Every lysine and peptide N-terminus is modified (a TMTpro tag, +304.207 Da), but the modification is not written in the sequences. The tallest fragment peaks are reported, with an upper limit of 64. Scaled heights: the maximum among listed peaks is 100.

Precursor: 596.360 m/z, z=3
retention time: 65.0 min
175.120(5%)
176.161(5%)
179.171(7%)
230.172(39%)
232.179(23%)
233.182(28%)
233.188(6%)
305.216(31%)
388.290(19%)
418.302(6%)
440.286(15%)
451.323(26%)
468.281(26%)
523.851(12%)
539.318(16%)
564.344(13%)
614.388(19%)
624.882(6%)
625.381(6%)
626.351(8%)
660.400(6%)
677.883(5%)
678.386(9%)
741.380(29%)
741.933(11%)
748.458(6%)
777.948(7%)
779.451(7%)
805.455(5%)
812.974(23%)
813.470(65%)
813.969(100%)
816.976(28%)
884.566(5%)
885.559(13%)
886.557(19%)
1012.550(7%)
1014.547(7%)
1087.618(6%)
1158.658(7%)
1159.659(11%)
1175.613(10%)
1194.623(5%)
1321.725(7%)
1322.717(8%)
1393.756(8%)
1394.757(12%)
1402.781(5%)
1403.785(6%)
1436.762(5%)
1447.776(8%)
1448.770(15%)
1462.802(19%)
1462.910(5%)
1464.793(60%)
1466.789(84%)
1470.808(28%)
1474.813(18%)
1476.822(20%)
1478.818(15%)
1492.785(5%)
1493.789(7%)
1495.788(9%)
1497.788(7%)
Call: YASDKYK (99%)
Mods: only the fixed ones
Molecular formula: C64[13C]21H134N12[15N]6O22
Source protein: Myosin phosphatase Rho-interacting protein (Mprip, P97434)
Protein's organism: Mus musculus
Measured neutral mass: 1786.058 Da
Order taken from the database: none
Peak labels: 451.323: y1+ +K; 614.388: y2+ +Y; 523.851: y3++ +K; 624.882: y5++ +SD; 660.400: y6++ +A; 468.281: b1+ +Y; 539.318: b2+ +A; 626.351: b3+ +S; 741.380: b4+ +D; 440.286: a1+; 305.216: cleaved tag; 625.381: y5++ M+1

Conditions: The sample material stems from Mus musculus. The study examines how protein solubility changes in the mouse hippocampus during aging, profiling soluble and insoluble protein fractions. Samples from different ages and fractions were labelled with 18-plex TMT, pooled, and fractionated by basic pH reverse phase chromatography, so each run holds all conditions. Sample details: run type: fraction series; material: hippocampus; fraction: 12. Digestion of the proteins employed trypsin. The instrument was Orbitrap Exploris 480, and the fragmentation method was HCD.